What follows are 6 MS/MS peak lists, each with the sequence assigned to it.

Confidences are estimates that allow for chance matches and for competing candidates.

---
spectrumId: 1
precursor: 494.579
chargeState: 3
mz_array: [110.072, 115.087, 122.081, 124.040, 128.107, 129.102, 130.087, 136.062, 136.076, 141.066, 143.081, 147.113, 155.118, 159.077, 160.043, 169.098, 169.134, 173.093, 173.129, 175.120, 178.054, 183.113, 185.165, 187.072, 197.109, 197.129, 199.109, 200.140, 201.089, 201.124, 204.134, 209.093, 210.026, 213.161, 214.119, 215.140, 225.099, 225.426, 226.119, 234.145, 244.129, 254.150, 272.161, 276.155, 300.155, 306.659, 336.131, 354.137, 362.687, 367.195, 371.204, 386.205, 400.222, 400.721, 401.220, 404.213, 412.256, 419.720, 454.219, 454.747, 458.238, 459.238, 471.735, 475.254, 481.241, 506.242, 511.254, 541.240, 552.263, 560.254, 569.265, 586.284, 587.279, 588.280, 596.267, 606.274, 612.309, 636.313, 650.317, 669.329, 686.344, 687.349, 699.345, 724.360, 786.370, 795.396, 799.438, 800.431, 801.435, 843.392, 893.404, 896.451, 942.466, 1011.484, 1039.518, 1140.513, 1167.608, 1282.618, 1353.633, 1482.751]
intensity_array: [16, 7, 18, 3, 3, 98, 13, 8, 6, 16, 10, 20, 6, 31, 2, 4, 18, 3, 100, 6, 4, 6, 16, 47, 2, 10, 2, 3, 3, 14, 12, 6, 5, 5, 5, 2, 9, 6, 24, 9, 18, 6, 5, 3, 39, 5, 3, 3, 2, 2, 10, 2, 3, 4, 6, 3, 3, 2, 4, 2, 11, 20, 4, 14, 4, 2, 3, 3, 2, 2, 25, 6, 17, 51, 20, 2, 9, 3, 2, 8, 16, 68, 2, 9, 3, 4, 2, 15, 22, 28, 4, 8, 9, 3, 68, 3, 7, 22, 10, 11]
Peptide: KAAAEDTAKDNYGK
Posterior probability: 90%
Modified residues: none | Protein: Aspartate--tRNA ligase, cytoplasmic (DPS1, P04802) | Measured neutral mass: 1480.715 Da
Ion assignments: 147.113 y1 +K, 204.134 y2 +G, 367.195 y3 +Y, 481.241 y4 +N, 596.267 y5 +D, 724.360 y6 +K, 362.687 y6^2, 795.396 y7 +A, 896.451 y8 +T, 1011.484 y9 +D, 506.242 y9^2, 1140.513 y10 +E, 606.274 y11^2 +A, 1353.633 y13 +AA, 200.140 b2 +KA, 586.284 b6, 129.102 y1-H2O, 130.087 y1-NH3, 183.113 b2-NH3, 254.150 b3-NH3, 569.265 b6-NH3, 669.329 b7-H2O, 136.076 imm. Y

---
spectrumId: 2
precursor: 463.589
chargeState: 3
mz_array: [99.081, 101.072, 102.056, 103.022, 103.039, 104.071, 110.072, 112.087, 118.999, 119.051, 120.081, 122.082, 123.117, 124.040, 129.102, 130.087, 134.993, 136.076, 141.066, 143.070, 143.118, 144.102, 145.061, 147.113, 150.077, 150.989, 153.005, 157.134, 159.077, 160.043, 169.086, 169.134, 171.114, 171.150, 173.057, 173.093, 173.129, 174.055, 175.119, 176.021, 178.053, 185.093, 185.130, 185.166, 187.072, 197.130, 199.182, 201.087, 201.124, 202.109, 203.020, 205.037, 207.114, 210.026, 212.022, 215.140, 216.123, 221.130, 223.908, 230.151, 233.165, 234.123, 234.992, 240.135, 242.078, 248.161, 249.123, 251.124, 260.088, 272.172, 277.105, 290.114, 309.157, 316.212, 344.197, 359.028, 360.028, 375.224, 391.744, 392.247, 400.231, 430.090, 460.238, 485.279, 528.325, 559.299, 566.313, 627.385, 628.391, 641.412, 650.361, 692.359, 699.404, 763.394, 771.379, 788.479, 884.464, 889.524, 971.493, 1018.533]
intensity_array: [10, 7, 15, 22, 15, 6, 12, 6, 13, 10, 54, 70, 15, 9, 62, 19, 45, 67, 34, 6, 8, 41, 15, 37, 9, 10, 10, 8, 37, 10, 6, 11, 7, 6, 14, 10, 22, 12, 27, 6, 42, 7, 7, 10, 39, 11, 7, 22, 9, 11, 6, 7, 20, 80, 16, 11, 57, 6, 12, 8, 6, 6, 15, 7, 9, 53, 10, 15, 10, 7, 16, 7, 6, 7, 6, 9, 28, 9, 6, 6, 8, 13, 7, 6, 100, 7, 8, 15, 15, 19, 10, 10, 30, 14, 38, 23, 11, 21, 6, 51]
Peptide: GEAELTFIPQRK
Posterior probability: 99%
Modified residues: none | Protein: Ribosome biogenesis protein ENP2 (ENP2, P48234) | Measured neutral mass: 1387.745 Da
Ion assignments: 147.113 y1 +K, 528.325 y4 +PQR, 641.412 y5 +I, 788.479 y6 +F, 889.524 y7 +T, 187.072 b2 +GE, 129.102 y1-H2O, 130.087 y1-NH3, 159.077 a2, 101.072 imm. Q, 102.056 imm. E, 112.087 imm. R-NH3, 120.081 imm. F

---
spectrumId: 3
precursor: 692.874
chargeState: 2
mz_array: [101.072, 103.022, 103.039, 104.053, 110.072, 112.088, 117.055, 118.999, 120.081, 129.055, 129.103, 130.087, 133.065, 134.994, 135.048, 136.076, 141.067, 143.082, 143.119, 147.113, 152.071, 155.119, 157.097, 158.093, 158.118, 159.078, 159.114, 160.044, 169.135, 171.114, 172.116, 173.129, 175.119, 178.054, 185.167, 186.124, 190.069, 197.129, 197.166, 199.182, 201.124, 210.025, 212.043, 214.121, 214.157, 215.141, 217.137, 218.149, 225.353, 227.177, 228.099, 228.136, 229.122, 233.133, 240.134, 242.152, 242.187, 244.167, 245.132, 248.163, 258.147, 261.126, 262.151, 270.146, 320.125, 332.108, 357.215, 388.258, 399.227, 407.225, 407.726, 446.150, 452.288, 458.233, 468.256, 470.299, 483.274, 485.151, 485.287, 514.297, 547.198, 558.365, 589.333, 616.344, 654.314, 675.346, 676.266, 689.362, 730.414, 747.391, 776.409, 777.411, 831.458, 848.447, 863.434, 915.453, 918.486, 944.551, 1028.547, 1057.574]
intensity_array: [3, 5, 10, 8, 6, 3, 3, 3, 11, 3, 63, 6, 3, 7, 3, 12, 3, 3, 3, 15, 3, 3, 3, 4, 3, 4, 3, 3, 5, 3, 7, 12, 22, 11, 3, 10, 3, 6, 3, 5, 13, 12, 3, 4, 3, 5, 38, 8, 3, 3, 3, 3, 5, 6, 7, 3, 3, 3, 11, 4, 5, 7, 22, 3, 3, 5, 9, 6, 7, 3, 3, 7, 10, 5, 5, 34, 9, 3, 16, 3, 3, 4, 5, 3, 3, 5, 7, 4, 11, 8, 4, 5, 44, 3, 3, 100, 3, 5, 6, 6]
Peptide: VEKIPGGDVLDSR
Posterior probability: 95%
Modified residues: none | Protein: T-complex protein 1 subunit gamma (CCT3, P39077) | Measured neutral mass: 1383.733 Da
Ion assignments: 175.119 y1 +R, 262.151 y2 +S, 589.333 y5 +VLD, 915.453 y9, 458.233 y9^2, 1028.547 y10 +I, 229.122 b2 +VE, 357.215 b3 +K, 470.299 b4 +I, 158.093 y1-NH3, 452.288 b4-H2O, 201.124 a2, 112.088 imm. R-NH3

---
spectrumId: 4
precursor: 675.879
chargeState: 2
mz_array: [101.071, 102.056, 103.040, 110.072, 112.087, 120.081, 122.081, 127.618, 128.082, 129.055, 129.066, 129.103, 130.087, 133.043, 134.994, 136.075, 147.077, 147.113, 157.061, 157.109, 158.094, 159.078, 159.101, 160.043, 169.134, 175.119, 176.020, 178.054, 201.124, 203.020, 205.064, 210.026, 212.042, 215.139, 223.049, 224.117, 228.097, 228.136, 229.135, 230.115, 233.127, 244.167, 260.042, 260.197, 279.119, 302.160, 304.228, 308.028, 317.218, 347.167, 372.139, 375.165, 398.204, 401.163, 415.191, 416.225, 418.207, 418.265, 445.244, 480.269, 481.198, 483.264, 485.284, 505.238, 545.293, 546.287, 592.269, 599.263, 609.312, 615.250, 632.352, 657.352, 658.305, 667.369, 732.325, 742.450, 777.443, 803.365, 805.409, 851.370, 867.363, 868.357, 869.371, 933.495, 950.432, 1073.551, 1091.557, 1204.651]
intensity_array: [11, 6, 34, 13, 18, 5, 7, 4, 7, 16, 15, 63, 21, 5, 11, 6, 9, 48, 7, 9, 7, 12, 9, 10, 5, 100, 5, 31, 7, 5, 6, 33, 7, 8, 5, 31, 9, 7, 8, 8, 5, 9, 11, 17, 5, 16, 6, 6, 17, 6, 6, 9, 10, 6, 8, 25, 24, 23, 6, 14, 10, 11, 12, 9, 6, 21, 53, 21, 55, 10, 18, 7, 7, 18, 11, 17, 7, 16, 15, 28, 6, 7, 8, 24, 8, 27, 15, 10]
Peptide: RSVHEPVQTGLK
Posterior probability: 99%
Modified residues: none | Protein: ATP synthase subunit alpha, mitochondrial (ATP1, P07251) | Measured neutral mass: 1349.743 Da
Ion assignments: 147.113 y1 +K, 260.197 y2 +L, 317.218 y3 +G, 418.265 y4 +T, 742.450 y7 +PVQ, 480.269 b4, 609.312 b5 +E, 933.495 b8 +PVQ, 1091.557 b10 +TG, 546.287 b10^2, 1204.651 b11 +L, 129.103 y1-H2O, 130.087 y1-NH3, 1073.551 b10-H2O, 667.369 prec-NH3^2, 101.071 imm. Q, 102.056 imm. E, 110.072 imm. H, 112.087 imm. R-NH3

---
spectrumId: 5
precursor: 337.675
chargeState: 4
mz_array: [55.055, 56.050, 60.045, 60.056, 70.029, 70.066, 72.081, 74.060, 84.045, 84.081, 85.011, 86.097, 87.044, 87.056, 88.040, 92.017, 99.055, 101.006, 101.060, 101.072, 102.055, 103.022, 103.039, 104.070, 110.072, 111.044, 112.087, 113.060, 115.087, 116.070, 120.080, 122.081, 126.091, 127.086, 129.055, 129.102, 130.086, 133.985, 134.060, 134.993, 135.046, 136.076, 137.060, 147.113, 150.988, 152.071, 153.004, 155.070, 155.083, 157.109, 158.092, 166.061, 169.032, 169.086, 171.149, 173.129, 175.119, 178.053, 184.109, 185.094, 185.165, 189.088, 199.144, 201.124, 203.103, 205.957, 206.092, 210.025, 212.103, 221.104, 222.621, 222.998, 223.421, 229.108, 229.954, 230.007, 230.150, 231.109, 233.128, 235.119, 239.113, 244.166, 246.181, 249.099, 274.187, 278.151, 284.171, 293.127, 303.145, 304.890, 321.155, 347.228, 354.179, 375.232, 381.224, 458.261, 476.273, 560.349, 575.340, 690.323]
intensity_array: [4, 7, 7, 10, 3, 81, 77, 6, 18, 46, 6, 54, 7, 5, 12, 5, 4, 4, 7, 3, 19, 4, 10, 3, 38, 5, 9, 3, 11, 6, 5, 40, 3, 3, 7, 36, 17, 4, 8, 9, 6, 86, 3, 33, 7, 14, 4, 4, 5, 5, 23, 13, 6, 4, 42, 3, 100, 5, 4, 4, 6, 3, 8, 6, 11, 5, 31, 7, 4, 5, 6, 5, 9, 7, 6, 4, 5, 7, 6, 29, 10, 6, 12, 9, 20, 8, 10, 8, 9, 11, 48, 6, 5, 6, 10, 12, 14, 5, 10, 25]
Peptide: KTHEPNPYPHK
Posterior probability: 95%
Modified residues: none | Protein: Lysine--tRNA ligase, cytoplasmic (KRS1, P15180) | Measured neutral mass: 1346.671 Da
Ion assignments: 147.113 y1 +K, 74.060 y1^2, 284.171 y2 +H, 381.224 y3 +P, 230.150 b2 +KT, 184.109 b3^2 +H, 354.179 b6^2 +EPN, 129.102 y1-H2O, 130.086 y1-NH3, 690.323 b6-NH3, 70.066 imm. P, 84.045 imm. E-H2O, 84.081 imm. K-NH3, 87.056 imm. N, 102.055 imm. E, 110.072 imm. H, 136.076 imm. Y

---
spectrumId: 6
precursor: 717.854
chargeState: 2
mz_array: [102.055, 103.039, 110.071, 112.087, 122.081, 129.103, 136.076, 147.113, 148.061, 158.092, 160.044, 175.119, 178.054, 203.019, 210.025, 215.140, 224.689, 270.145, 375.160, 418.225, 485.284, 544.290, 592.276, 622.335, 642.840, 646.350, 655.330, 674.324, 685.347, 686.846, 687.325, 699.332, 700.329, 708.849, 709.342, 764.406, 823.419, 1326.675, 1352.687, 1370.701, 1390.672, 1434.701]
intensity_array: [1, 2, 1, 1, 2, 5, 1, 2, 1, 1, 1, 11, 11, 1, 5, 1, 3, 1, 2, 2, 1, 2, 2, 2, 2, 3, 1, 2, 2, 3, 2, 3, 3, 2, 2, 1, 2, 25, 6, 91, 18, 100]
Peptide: TPAEM[+15.9949]SRPATTTR
Posterior probability: 90%
Modified residues: oxidation on M5 | Protein: Fatty acid synthase subunit alpha (FAS2, P19097) | Measured neutral mass: 1433.693 Da
Ion assignments: 175.119 y1 +R, 646.350 y6, 270.145 b3 +TPA, 158.092 y1-NH3, 708.849 prec-H2O^2, 709.342 prec-NH3^2, 1434.701 prec, 102.055 imm. E, 112.087 imm. R-NH3

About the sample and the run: Organisms in this study: Chlamydomonas reinhardtii and Saccharomyces cerevisiae. The protease used was trypsin. MS used: Q Exactive HF. Processing: isotope clusters collapsed and converted to charge 1; other peaks left as measured.